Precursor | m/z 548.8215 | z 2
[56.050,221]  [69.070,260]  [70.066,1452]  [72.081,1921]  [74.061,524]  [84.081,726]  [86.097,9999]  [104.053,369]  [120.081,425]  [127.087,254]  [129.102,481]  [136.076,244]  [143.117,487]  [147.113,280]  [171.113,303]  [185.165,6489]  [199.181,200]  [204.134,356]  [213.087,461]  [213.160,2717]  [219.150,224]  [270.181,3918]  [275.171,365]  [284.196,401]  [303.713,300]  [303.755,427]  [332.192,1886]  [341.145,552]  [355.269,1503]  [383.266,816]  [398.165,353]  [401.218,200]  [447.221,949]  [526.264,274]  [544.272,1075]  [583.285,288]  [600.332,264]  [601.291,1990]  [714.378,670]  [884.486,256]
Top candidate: IVGLIGPN[Deamidated]GAGK (near certain, 99%)
Molecular formula: C49H85N13O15
Calculated monoisotopic mass: 1095.6288 Da
Bond coverage: 10 of 11
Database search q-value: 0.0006
Organism: Fructobacillus tropaeoli
Measured neutral mass: 1095.628 Da
Matched peaks:
| m/z | ion |
|---|---|
| 147.113 | y1 |
| 204.134 | y2 |
| 275.171 | y3 |
| 332.192 | y4 |
| 447.221 | y5 |
| 544.272 | y6 |
| 601.291 | y7 |
| 714.378 | y8 |
| 884.486 | y10 |
| 213.160 | b2 |
| 270.181 | b3 |
| 383.266 | b4 |
| 129.102 | y1-H2O |
| 185.165 | a2 |
| 355.269 | a4 |
| 143.117 | int(GL-CO) |
| 171.113 | int(GL) |
| 213.087 | int(PN[Deamidated]) |
| 284.196 | int(GLI) |
| 341.145 | int(PN[Deamidated]GA) |
| 398.165 | int(PN[Deamidated]GAG) |
| 70.066 | Imm-P |
| 72.081 | Imm-V |
| 84.081 | Imm-K-NH3 |
| 86.097 | Imm-L/I |

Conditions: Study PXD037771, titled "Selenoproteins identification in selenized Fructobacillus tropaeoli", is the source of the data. The sample originates from Fructobacillus tropaeoli. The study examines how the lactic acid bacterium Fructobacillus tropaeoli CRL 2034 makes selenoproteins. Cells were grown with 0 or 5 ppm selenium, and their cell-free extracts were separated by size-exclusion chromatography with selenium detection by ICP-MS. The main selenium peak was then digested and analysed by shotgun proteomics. The sample: strain: CRL 2034; material: cell-free extract; medium: MRSf; time: 24 h growth; extract: size-exclusion chromatography selenium peak fraction, trypsin digest. The protein sample was treated with trypsin for digestion. Which instrument and fragmentation? Q Exactive HF and HCD.